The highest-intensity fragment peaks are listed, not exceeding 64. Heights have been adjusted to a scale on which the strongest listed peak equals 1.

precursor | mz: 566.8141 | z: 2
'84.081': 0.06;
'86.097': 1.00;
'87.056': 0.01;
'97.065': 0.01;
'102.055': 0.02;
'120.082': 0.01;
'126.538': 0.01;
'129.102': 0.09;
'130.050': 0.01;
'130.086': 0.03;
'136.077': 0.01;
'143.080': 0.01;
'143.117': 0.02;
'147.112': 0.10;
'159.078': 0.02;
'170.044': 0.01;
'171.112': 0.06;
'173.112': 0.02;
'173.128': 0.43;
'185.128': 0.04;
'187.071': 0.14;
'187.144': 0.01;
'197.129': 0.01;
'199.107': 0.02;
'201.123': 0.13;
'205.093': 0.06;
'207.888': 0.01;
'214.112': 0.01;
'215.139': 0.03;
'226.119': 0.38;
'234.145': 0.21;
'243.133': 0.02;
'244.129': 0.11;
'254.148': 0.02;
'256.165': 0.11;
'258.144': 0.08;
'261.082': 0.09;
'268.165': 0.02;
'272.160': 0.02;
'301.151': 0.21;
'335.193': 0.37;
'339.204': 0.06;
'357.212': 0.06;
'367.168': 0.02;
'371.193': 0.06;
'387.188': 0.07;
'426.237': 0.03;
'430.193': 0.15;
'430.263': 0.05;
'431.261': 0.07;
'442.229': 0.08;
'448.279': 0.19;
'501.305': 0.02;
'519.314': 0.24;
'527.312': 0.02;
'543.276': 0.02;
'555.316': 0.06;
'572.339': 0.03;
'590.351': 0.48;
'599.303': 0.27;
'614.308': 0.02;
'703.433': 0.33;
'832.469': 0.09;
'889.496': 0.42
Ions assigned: 147.112 y1 | 234.145 y2 | 335.193 y3 | 448.279 y4 | 519.314 y5 | 590.351 y6 | 703.433 y7 | 832.469 y8 | 889.496 y9 | 244.129 b2 | 301.151 b3 | 430.193 b4 | 543.276 b5 | 614.308 b6 | 129.102 y1-H2O | 130.086 y1-NH3 | 430.263 y4-H2O | 501.305 y5-H2O | 572.339 y6-H2O | 226.119 b2-H2O | 143.080 AA internal | 143.117 LG-CO internal | 159.078 GE-CO internal | 171.112 LG internal | 185.128 IA internal | 187.071 GE internal | 187.144 LT-CO internal | 197.129 LT-H2O internal | 215.139 LT internal | 243.133 EI internal | 256.165 IAA internal | 357.212 AALT internal | 371.193 GEIA internal | 84.081 immonium K-NH3 | 86.097 immonium L/I | 102.055 immonium E
Call: [+43.0058]-SLGEIAALTSK - 90%
PTMs: carbamylation on the N-terminus
Precursor error: +0.1 ppm
Matched intensity: 76%
Bond coverage: 9 of 10
Source protein: Vinculin (Vcl, Q64727)
Protein positions: 434-444
Stretches of unproven order: S1-L2

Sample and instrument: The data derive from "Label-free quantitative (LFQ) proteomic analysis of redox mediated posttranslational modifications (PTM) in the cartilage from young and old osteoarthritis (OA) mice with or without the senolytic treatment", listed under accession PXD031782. Sample organism: Mus musculus. Conditions of this sample: strain: C57BL/6; material: knee joint cartilage; health: osteoarthritis (anterior cruciate ligament transection). The digest was prepared with trypsin. Note that the instrument was Q Exactive HF.